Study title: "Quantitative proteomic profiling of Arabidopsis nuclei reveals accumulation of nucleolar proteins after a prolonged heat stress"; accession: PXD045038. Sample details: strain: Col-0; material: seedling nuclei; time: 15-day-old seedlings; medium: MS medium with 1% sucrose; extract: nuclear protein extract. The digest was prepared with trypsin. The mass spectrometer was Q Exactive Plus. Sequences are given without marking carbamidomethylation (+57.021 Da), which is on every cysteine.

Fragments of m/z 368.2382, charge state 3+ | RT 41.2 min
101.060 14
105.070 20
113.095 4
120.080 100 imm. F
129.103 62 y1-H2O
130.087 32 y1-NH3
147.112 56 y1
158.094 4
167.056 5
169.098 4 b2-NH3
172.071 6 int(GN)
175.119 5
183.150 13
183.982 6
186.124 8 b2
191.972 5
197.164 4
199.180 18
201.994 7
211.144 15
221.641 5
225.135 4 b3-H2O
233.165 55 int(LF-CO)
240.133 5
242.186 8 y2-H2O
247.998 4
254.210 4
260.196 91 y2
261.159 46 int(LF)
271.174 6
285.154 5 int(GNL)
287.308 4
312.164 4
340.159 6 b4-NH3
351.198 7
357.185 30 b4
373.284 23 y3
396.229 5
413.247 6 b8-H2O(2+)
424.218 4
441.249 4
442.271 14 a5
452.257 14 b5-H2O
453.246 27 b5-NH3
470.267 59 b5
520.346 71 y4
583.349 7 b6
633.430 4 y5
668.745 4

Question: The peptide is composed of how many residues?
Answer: Residue count: 10.

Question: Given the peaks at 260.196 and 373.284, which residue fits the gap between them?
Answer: A difference of 113.088 is observed; it matches leucine or isoleucine (L/I), residue mass 113.084.

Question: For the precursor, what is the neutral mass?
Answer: 1101.693 Da, obtained as 3 × (m/z − 1.00728).

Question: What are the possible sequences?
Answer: GKGNLLFILK
Est. probability: 99%
Next best: none

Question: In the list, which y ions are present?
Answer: y1, y2, y3, y4 and y5.